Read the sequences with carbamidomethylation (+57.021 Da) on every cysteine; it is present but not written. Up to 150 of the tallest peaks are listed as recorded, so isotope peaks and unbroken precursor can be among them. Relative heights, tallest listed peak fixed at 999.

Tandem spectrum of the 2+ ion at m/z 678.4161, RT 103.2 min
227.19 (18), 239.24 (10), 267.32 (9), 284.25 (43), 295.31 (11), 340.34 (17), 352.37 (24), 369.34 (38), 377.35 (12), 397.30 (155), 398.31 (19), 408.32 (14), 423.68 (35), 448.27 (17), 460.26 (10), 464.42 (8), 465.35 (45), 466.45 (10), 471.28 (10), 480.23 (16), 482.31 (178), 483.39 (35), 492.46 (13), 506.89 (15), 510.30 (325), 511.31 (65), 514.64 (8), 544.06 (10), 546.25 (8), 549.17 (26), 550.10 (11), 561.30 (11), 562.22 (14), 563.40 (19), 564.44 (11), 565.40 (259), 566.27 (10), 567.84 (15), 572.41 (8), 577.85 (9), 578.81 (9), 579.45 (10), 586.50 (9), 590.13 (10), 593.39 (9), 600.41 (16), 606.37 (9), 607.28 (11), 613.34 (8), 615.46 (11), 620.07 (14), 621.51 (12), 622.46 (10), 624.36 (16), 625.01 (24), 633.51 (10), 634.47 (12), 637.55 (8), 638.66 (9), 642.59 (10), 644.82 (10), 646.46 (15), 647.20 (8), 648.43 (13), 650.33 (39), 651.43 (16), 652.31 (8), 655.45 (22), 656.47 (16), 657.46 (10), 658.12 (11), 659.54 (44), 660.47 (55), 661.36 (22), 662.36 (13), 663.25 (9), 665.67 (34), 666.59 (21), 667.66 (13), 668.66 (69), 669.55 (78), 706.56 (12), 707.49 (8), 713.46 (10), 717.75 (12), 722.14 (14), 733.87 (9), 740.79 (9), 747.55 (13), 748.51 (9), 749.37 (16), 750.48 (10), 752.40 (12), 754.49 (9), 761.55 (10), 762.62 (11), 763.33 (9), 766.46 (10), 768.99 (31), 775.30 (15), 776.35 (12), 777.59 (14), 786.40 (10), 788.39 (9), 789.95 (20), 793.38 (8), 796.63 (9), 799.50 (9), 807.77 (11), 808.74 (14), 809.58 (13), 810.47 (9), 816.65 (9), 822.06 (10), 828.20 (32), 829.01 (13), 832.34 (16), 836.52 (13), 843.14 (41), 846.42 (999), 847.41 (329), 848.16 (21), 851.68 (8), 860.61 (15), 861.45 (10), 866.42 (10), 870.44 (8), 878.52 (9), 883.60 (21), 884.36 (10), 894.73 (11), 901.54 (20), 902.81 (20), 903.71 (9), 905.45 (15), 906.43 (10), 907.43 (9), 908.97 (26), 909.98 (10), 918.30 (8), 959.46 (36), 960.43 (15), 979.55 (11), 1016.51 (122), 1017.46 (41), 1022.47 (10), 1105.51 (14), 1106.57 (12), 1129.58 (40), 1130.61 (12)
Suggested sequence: LLLGLPVTTATTR
Estimated confidence: secure
Also possible: n/a
Mass error: -0.6 ppm
Bond coverage: 6 of 12
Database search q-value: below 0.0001
Neutral mass: 1354.818 Da
Order taken from the database: P6-V7, T9-R13
Identified fragments: y8 846.42 | y8 M+1 847.41 | b5 510.30 | y11 2+ 565.40 | a5 482.31 | b4 397.30 | y10 1016.51 | prec-H2O 2+ 669.55 | b5 M+1 511.31 | y10 M+1 1017.46 | y11 1129.58 | y6 650.33 | a4 369.34 | y9 959.46 | y8 2+ 423.68 | y5 549.17 | b4 M+1 398.31 | y6 M+1 651.43 | y9 M+1 960.43 | y11 M+1 1130.61 | y5 M+1 550.10

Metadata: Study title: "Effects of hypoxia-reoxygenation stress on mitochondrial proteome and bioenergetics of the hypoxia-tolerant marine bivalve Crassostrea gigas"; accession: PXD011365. Source organism: Magallana gigas. Sample details: material: gill mitochondria; extract: phosphoprotein-enriched mitochondrial proteins. The enzyme used for digestion was trypsin. The fragments were produced by CID. Expect fragment mass errors of up to 0.5 m/z.